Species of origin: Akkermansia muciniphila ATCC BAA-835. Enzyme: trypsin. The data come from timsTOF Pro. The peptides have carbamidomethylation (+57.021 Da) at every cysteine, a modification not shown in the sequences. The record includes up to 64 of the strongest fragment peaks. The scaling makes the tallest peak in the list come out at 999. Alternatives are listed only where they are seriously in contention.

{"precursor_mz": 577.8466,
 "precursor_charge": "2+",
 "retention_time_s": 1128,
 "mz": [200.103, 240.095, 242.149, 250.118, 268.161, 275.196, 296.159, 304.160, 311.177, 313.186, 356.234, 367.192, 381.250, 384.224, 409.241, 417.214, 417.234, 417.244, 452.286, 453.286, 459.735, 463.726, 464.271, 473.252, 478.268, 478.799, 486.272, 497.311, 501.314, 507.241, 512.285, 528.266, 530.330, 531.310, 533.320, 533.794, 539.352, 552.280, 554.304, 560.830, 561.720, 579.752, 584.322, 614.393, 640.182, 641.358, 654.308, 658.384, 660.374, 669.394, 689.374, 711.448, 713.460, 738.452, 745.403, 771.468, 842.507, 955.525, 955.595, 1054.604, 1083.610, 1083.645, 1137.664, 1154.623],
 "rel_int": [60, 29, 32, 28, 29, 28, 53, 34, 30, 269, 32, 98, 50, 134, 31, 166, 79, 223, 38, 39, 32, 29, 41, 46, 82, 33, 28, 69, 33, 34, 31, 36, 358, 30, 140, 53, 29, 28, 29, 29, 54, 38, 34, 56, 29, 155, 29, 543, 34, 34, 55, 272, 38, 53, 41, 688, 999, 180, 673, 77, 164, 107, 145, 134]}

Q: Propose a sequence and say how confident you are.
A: AQIALQIIER
P(correct): 99%

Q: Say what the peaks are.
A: 842.507 -> y7 | 771.468 -> y6 | 955.595 -> y8 | 658.384 -> y5 | 530.330 -> y4 | 313.186 -> b3 | 417.244 -> y3 | 641.358 -> y5-NH3 | 533.320 -> y9-H2O^2 | 384.224 -> b4 | 1083.645 -> y9 | 367.192 -> b4-NH3 | 497.311 -> b5 | 200.103 -> b2 | 738.452 -> b7 | 296.159 -> b3-NH3 | 304.160 -> y2 | 242.149 -> internal QI

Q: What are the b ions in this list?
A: b2, b3, b4, b5 and b7.